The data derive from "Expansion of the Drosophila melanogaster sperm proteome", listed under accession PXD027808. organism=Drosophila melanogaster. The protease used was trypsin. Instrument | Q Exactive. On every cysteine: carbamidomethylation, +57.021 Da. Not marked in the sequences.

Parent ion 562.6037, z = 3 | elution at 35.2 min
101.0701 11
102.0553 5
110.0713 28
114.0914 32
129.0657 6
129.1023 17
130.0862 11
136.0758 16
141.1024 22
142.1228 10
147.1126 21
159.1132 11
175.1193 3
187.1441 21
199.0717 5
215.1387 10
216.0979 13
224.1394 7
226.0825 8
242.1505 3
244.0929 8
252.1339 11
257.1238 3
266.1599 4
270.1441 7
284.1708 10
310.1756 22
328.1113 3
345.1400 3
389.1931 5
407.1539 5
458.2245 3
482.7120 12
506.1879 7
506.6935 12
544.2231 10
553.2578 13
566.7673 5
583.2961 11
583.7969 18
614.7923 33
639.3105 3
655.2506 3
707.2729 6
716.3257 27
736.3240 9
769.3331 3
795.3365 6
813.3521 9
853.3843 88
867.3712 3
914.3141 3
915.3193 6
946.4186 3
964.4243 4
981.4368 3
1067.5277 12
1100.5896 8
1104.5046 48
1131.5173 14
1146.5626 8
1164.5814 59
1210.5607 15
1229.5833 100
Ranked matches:
  ITNEPPTGM[Oxidation]M[Oxidation]ANIHK	highly likely
Calculated mass: 1684.7913 Da
Protein: Male fertility factor kl5 (kl-5, Q5LJN5)
Position in protein: 4086-4100
Organism: Drosophila melanogaster
Precursor neutral mass: 1684.789 Da
Stretches of unproven order: I1-T2, N3-E4, P6-I13
What each peak is: 102.0553 [E immonium] | 110.0713 [H immonium] | 129.1023 [y1-H2O] | 130.0862 [y1-NH3] | 147.1126 [y1] | 187.1441 [a2] | 215.1387 [b2] | 266.1599 [y2-H2O] | 284.1708 [y2] | 458.2245 [b4] | 614.7923 [y11++] | 1067.5277 [y10-CH4SO] | 1131.5173 [y10] | 1164.5814 [y11-CH4SO] | 1210.5607 [y11-H2O]